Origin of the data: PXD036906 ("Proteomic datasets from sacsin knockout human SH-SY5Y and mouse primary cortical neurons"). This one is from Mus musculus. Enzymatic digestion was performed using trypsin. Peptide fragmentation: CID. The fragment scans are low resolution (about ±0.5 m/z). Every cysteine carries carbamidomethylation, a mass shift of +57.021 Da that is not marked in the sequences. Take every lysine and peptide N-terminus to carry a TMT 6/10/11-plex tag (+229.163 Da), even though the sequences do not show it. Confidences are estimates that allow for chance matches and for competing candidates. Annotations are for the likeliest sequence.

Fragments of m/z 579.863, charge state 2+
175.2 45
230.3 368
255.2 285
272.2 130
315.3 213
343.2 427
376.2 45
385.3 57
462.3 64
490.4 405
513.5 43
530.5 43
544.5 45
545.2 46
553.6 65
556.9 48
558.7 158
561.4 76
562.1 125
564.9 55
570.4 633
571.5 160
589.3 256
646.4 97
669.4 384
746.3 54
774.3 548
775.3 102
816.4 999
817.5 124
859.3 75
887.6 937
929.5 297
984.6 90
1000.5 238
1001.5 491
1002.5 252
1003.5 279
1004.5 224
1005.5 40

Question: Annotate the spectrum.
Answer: y7 816.4; b6 887.6; y5 570.4; b1 343.2; b2 490.4; y6 669.4; y2-NH3 255.2; b3 589.3; a1 315.3; y5 13C 571.5; y2 272.2; y7 13C 817.5; b4 646.4; b7 984.6; a3 561.4; a2 462.3; y3 385.3; y1 175.2; y4 513.5

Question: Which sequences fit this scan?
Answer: LFVGQIPR (prob. 0.99)

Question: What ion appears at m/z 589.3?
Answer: At m/z 589.3 the ion is b3, which denotes the first 3 residues (LFV), charge 1+.

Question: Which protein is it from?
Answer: CUGBP Elav-like family member 3 (Celf3, Q8CIN6), residues 9 to 16; number of other genes with the same peptide: 2.